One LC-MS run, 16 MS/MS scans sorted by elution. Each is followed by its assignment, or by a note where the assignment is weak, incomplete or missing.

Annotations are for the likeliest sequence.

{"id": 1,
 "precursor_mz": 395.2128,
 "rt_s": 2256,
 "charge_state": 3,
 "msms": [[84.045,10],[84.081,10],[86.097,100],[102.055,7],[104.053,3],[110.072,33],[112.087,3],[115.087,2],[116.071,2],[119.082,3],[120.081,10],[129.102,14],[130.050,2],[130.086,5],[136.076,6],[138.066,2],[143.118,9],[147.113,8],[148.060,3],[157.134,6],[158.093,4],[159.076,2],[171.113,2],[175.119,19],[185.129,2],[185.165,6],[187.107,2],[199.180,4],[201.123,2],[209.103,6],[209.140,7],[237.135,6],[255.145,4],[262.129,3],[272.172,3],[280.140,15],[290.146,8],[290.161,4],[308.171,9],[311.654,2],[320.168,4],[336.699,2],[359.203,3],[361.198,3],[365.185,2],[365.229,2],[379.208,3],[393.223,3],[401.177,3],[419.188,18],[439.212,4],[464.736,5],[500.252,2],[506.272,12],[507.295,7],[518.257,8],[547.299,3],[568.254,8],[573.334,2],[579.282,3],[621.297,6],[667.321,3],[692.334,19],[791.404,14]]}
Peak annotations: y1 +R 175.119 | y2 +P 272.172 | y3 +S 359.203 | y4 +F 506.272 | y5 +D 621.297 | y6 +A 692.334 | y7 +V 791.404 | y8++ +H 464.736 | y9++ +A 500.252 | b2 +IA 185.129 | b4 +AH 393.223 | y1-NH3 158.093 | y2-NH3 255.145 | a2 157.134 | a4 365.229 | internal-VA-CO 143.118 | internal-VA 171.113 | internal-AH 209.103 | internal-HV-CO 209.140 | internal-HV 237.135 | internal-AAH 280.140 | internal-AHV 308.171 | internal-AAHV 379.208 | L/I immonium 86.097 | H immonium 110.072 | R-NH3 immonium 112.087 | F immonium 120.081
Shortlist:
1. IAAHVADFSPR 0.99
PTMs: none
Theoretical neutral mass: 1182.6146 Da

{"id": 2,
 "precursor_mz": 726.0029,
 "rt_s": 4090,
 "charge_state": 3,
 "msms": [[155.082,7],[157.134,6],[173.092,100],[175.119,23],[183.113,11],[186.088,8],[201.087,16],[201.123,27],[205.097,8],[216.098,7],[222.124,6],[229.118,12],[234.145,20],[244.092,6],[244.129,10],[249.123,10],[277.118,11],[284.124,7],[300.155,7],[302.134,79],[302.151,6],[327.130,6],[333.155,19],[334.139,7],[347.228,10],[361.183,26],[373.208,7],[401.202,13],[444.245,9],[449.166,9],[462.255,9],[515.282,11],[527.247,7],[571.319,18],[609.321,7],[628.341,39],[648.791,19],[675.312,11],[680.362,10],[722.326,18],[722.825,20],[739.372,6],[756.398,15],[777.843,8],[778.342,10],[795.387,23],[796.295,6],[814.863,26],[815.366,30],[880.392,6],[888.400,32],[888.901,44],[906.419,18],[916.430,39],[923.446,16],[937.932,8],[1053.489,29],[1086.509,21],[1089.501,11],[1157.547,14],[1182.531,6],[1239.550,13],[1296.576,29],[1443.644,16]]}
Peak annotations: y1 +R 175.119 | y3 +GE 361.183 | y5 +PI 571.319 | y6 +G 628.341 | y7 +Q 756.398 | y8 +C(+57.02) 916.430 | y9 +H 1053.489 | y9++ 527.247 | y10 +E 1182.531 | y11 +G 1239.550 | y12 +G 1296.576 | y12++ 648.791 | y13 +F 1443.644 | y13++ 722.326 | y15++ +GQ 814.863 | y16++ +F 888.400 | y17++ +V 937.932 | b2 +TA 173.092 | b3 +E 302.134 | b4 +V 401.202 | y7-NH3 739.372 | y14-NH3++ 777.843 | b2-H2O 155.082 | b3-H2O 284.124 | a4 373.208 | internal-GQ 186.088 | internal-AE 201.087 | internal-EV-CO 201.123 | internal-FG 205.097 | internal-EV 229.118 | internal-GGE 244.092 | internal-AEV 300.155 | internal-FGQ 333.155 | y13++ isotope 722.825 | y14-NH3++ isotope 778.342 | y15++ isotope 815.366 | y16++ isotope 888.901
Shortlist:
1. TAEVFGQFGGEHC(+57.02)QGPIGER 0.99
PTMs: carbamidomethylation on C13
Theoretical neutral mass: 2174.9804 Da

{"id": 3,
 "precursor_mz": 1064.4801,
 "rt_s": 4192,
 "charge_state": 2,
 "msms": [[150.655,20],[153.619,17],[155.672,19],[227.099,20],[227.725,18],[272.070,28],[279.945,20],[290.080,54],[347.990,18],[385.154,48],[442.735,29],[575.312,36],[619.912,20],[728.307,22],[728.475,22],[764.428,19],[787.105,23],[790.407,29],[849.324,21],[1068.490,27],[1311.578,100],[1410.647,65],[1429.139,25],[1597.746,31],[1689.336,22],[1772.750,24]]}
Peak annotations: y5 575.312 | y7 +SQ 790.407 | y9 +DY 1068.490 | y12 +GAD 1311.578 | y13 +V 1410.647 | b2 +EC(+57.02) 290.080 | b2-H2O 272.070 | b3-H2O 385.154
Shortlist:
1. EC(+57.02)IESVVGADDYSQSQVNK 0.90
PTMs: carbamidomethylation on C2
Theoretical neutral mass: 2126.9426 Da

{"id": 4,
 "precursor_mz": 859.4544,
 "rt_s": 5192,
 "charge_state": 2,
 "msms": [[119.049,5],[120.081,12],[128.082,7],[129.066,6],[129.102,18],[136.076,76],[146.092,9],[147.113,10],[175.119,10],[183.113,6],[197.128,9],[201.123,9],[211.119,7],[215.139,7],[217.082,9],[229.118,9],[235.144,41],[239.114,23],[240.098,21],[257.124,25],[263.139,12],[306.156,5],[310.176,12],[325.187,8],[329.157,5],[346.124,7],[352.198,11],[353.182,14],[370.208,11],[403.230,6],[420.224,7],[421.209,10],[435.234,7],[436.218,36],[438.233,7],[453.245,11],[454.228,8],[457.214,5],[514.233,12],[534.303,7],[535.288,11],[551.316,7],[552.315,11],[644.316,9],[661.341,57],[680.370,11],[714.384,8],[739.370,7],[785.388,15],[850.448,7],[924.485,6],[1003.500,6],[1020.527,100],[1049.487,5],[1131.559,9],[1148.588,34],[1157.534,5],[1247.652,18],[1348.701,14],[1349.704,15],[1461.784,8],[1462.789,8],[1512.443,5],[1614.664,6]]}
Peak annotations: y1 +R 175.119 | y5 661.341 | y8 +PYV 1020.527 | y9 +Q 1148.588 | y10 +V 1247.652 | y11 +T 1348.701 | y12 +I 1461.784 | b2 +QQ 257.124 | b3 +I 370.208 | y5-NH3 644.316 | y8-NH3 1003.500 | y9-NH3 1131.559 | b2-H2O 239.114 | b2-NH3 240.098 | b3-H2O 352.198 | b3-NH3 353.182 | b4-H2O 453.245 | b4-NH3 454.228 | b5-H2O 552.315 | b6-H2O 680.370 | precursor-H2O++ 850.448 | internal-TV-H2O 183.113 | internal-VP 197.128 | internal-TV 201.123 | internal-IT 215.139 | internal-YV-CO 235.144 | internal-YV 263.139 | internal-VQP 325.187 | F immonium 120.081 | Y immonium 136.076 | y11 isotope 1349.704 | y12 isotope 1462.789
Shortlist:
1. QQITVQPYVPFNQR 0.99
PTMs: none
Theoretical neutral mass: 1716.8948 Da

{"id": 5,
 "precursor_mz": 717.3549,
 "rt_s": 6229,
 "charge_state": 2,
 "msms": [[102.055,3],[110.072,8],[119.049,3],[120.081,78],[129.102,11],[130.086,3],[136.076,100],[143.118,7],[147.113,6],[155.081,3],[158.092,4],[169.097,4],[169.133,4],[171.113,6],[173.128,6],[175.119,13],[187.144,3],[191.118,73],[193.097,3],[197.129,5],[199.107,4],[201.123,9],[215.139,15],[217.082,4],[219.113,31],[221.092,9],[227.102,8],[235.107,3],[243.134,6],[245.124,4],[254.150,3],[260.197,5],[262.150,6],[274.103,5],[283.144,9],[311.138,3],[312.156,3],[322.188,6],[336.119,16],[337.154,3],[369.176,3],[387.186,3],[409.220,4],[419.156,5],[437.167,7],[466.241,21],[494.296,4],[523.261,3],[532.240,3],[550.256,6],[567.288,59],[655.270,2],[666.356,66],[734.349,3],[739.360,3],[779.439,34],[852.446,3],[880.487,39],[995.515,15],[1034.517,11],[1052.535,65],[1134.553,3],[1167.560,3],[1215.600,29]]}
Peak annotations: y1 +R 175.119 | y2 +S 262.150 | y3 +F 409.220 | y4 +G 466.241 | y5 +T 567.288 | y6 +V 666.356 | y7 +L 779.439 | y8 +T 880.487 | y9 +D 995.515 | y10 +G 1052.535 | y11 +Y 1215.600 | b2 +AF 219.113 | b6 655.270 | y1-NH3 158.092 | y2-NH3 245.124 | y5-NH3 550.256 | y10-H2O 1034.517 | a2 191.118 | internal-VT-CO 173.128 | internal-TL-CO 187.144 | internal-YG-CO 193.097 | internal-TL-H2O 197.129 | internal-VT 201.123 | internal-TL 215.139 | internal-DT 217.082 | internal-YG 221.092 | internal-FS 235.107 | internal-GDT 274.103 | internal-FY-CO 283.144 | internal-FY 311.138 | internal-YGD 336.119 | internal-GDTL 387.186 | internal-YGDT 437.167 | F immonium 120.081 | Y immonium 136.076
Shortlist:
1. AFYGDTLVTGFSR 0.99
PTMs: none
Theoretical neutral mass: 1432.6987 Da

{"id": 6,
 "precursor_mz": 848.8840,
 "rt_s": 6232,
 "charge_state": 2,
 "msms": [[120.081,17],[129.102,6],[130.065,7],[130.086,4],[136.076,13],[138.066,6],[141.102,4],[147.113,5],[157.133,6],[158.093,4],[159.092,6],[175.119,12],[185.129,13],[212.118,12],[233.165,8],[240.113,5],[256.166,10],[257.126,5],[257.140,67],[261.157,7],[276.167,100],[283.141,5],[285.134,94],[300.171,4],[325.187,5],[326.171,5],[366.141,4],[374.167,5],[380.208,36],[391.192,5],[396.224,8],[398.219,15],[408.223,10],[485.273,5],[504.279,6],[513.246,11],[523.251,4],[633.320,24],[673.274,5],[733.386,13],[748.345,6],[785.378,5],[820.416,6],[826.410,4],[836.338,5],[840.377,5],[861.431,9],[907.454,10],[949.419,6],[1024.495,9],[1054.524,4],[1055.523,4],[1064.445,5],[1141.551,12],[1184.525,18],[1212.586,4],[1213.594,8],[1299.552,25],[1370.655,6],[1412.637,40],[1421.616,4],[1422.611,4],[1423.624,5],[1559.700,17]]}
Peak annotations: y1 +R 175.119 | y4 +SNK 504.279 | y5 +E 633.320 | y8 +ERH 1055.523 | y12 1559.700 | b8 1064.445 | y1-NH3 158.093 | precursor-NH3++ 840.377
Shortlist:
1. HSQC(+57.02)EERHESNKR 0.50

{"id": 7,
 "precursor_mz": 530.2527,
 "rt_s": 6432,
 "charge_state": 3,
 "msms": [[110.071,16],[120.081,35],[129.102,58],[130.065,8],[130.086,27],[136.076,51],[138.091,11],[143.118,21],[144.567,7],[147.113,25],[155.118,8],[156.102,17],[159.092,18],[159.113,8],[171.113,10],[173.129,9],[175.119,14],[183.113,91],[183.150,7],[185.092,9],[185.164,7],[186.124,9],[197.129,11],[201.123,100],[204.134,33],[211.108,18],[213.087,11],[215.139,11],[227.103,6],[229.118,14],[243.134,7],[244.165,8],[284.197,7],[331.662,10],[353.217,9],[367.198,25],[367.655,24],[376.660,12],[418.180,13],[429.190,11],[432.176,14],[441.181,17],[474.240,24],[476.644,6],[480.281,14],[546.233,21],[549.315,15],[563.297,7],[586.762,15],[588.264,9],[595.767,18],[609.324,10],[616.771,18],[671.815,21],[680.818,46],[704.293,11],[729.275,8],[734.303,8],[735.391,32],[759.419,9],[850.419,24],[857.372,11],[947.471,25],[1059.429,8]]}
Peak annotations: nothing assigned
Shortlist: no peptide assigned

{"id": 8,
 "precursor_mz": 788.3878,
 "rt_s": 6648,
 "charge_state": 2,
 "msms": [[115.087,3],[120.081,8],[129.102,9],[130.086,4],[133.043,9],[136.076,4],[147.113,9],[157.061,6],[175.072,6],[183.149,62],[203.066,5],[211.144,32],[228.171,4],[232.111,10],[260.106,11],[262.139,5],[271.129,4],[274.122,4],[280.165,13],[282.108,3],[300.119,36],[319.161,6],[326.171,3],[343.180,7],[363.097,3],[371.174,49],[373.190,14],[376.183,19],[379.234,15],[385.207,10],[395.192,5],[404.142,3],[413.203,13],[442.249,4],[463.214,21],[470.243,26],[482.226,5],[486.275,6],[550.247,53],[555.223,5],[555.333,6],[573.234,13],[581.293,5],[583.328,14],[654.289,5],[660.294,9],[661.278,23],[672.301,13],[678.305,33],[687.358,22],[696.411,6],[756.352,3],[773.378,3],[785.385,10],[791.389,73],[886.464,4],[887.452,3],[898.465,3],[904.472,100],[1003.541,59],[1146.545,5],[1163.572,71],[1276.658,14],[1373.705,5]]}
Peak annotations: nothing assigned
Shortlist: unknown

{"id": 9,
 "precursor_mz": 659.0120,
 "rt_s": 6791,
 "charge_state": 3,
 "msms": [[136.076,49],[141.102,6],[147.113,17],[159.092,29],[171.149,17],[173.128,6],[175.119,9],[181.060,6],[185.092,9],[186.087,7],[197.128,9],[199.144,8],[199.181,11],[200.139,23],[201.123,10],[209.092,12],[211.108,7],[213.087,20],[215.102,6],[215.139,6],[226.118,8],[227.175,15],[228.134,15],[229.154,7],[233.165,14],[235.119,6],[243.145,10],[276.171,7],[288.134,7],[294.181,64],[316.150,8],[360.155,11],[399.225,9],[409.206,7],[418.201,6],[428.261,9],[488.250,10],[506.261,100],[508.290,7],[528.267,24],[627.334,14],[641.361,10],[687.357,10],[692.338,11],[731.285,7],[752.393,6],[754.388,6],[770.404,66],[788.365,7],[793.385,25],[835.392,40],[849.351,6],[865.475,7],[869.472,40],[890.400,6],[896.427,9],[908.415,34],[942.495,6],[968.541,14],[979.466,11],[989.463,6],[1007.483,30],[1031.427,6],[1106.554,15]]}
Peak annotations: nothing assigned
Shortlist: no peptide assigned

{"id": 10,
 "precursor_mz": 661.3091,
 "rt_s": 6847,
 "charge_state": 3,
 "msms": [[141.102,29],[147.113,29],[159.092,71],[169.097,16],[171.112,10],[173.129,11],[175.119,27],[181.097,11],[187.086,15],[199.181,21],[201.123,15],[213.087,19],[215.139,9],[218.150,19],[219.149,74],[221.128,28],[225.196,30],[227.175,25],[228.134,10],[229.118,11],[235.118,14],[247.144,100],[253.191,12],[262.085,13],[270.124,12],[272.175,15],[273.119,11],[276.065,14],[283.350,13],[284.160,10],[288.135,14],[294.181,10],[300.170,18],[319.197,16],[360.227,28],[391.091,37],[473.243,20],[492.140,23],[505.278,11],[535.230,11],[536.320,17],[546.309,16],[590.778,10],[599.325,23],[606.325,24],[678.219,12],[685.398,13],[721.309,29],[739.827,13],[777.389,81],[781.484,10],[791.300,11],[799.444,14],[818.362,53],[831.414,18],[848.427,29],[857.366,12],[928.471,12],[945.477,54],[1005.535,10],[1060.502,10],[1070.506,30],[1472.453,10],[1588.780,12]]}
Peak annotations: y1 +K 147.113 | y2 +A 218.150 | y3 +T 319.197 | y4 +W 505.278 | y5 +T 606.325 | y7 +GN 777.389 | y8 +A 848.427 | y9 +P 945.477 | y9++ 473.243 | y10 +D 1060.502 | b2 +VF 247.144 | b3 +I 360.227 | b4 +W 546.309 | y2-NH3 201.123 | a2 219.149 | internal-PA-CO 141.102 | internal-PA 169.097 | internal-DP 213.087 | internal-TC(+57.02) 262.085 | internal-WT-H2O 270.124 | internal-IW-CO 272.175 | internal-GNT 273.119 | internal-C(+57.02)D 276.065 | internal-WT 288.135 | internal-IW 300.170 | internal-C(+57.02)DD 391.091 | internal-TC(+57.02)DD 492.140 | W immonium 159.092
Shortlist:
1. VFIWTC(+57.02)DDPAGNTWTAK 0.99
PTMs: carbamidomethylation on C6
Theoretical neutral mass: 1980.9040 Da

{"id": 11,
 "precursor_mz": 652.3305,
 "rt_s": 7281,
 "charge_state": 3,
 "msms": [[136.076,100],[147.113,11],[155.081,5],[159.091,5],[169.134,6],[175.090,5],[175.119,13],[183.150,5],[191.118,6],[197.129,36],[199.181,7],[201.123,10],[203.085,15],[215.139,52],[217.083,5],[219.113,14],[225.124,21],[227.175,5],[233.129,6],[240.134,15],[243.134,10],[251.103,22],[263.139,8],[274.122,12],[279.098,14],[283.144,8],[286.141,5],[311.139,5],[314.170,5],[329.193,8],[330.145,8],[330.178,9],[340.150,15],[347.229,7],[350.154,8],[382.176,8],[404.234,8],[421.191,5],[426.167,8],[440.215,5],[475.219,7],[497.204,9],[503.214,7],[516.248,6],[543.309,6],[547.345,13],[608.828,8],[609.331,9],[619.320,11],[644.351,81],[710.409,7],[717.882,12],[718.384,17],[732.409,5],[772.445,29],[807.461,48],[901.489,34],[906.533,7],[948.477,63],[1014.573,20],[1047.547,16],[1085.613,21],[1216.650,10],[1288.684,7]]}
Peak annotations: nothing assigned
Shortlist: no peptide assigned

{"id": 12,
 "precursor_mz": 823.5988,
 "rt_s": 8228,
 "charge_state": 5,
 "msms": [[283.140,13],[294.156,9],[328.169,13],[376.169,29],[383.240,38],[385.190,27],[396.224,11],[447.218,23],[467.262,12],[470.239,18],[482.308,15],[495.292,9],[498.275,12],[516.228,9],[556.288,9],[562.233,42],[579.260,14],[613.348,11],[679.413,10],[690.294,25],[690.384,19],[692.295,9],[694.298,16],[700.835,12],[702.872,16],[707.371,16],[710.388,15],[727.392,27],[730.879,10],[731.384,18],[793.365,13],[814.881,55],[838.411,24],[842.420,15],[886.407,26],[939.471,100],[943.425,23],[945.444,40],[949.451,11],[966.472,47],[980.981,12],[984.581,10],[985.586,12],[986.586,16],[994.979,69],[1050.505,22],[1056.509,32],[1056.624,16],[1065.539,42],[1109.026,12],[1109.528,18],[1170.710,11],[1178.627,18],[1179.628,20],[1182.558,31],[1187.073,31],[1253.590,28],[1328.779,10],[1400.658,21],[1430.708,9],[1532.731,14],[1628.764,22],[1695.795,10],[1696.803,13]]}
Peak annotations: nothing assigned
Shortlist: unassigned
A peptide near this m/z would explain some peaks: LAGPQLVQMFIGDGAK, 2+, precursor 822.94. Ions: y5 447.218 | b5 467.262 | b7 679.413 | y7 707.371 | y8 838.411 | y9 966.472 | y10 1065.539 | y11 1178.627

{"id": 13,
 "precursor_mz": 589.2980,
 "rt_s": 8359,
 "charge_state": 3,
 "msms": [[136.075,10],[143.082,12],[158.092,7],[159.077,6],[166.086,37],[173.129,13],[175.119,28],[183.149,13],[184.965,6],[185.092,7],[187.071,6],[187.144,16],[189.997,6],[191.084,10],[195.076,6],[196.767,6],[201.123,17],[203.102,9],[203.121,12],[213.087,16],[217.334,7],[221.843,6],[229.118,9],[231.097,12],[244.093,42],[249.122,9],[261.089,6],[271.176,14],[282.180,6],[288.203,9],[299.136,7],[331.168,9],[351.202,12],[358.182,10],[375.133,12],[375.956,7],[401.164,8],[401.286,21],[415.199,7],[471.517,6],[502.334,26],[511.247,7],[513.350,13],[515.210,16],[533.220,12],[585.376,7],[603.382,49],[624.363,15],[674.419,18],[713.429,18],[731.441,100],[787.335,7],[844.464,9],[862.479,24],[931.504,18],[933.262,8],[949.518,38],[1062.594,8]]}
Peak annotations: nothing assigned
Shortlist: no confident match

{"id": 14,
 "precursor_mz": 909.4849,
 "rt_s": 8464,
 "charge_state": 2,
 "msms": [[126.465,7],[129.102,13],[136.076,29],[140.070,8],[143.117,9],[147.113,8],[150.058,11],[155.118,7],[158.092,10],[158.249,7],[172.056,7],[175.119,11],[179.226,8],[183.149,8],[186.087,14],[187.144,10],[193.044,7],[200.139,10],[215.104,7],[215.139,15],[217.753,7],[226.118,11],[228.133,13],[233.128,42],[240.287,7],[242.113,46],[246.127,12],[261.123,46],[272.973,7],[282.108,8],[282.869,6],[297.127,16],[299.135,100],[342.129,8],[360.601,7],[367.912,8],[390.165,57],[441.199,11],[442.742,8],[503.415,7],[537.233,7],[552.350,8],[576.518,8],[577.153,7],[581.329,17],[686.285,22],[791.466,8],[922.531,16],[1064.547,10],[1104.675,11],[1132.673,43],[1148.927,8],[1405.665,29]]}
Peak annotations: nothing assigned
Shortlist: no reliable match

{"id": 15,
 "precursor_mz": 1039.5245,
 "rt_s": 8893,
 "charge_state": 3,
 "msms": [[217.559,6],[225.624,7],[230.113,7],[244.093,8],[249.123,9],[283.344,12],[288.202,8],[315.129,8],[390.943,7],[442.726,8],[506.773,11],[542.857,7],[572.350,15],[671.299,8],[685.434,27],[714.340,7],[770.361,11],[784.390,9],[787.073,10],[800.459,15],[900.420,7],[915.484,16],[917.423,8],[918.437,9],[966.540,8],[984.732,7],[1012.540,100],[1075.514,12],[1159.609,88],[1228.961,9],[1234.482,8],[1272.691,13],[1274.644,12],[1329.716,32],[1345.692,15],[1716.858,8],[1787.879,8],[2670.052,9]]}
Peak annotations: y2 +IR 288.202 | y5 +ANV 572.350 | y6 +L 685.434 | y7 +D 800.459 | y8 +D 915.484 | y9 +P 1012.540 | y9++ 506.773 | y10 +F 1159.609 | y11 +I 1272.691 | y12 +G 1329.716 | b7 770.361 | internal-SAA 230.113 | internal-DAQ 315.129
Shortlist:
1. VDDAQQLFALSAAAEEQGIFPDDLANVIR 0.90
PTMs: none
Theoretical neutral mass: 3115.5462 Da

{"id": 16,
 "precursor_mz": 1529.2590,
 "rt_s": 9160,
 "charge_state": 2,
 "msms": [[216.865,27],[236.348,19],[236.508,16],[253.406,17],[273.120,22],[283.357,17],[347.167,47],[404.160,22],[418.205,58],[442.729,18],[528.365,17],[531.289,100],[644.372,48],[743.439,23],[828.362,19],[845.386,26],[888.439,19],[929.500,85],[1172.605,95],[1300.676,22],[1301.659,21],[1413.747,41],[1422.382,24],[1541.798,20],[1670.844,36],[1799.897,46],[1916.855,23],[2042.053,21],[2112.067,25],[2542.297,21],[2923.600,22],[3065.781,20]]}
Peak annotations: nothing assigned
Shortlist: not identified

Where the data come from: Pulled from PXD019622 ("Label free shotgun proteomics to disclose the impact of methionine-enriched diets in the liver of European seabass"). Taxonomy: Dicentrarchus labrax. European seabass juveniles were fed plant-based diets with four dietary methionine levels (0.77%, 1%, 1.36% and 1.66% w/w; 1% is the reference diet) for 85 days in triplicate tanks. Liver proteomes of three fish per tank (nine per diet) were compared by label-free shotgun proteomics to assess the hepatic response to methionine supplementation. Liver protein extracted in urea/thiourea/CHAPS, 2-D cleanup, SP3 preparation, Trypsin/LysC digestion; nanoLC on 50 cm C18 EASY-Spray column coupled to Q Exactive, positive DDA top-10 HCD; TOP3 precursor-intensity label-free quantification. Sample conditions: material: liver; time: 85 days of feeding. The protein sample was treated with trypsin for digestion. Measured on Q Exactive.